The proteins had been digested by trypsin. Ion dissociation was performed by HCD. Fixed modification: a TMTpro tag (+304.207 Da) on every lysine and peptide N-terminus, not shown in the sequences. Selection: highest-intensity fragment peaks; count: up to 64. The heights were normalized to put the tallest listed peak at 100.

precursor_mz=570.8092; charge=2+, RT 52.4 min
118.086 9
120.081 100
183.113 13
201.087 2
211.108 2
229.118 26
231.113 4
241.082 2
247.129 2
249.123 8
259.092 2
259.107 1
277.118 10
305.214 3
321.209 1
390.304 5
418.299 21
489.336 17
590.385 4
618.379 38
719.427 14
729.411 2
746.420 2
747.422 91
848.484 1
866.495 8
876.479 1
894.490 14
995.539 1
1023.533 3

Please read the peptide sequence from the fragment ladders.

Precursor at m/z 570.8092 and 2+, hence neutral mass 1139.604 Da.

The b-ion series, read from the N-terminus, with a start of 1.007 (one proton):
b1 418.299: +417.292 = L/I with the terminal +304.21
b2 489.336: +71.037 = A
b3 618.379: +129.043 = E
b4 747.422: +129.043 = E
b5 894.490: +147.068 = F
b6 1023.533: +129.043 = E
From the final b ion to the whole peptide (MH+ minus water): 99.07 = V

Matched peptide: IAEEFEV. Calculated mass: 1139.603 Da. These steps cannot tell L from I.

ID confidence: secure
Ions assigned:
mz,ion
120.081,immonium F
747.422,b4
618.379,b3
229.118,y2-H2O
418.299,b1
489.336,b2
894.490,b5
719.427,a4
277.118,internal-EF
118.086,y1
249.123,internal-EF-CO
866.495,a5
390.304,a1
590.385,a3
1023.533,b6
305.214,cleaved tag
201.087,internal-AE
729.411,b4-H2O
259.092,internal-EE
247.129,y2
241.082,internal-EE-H2O
259.107,internal-EF-H2O
995.539,a6
876.479,b5-H2O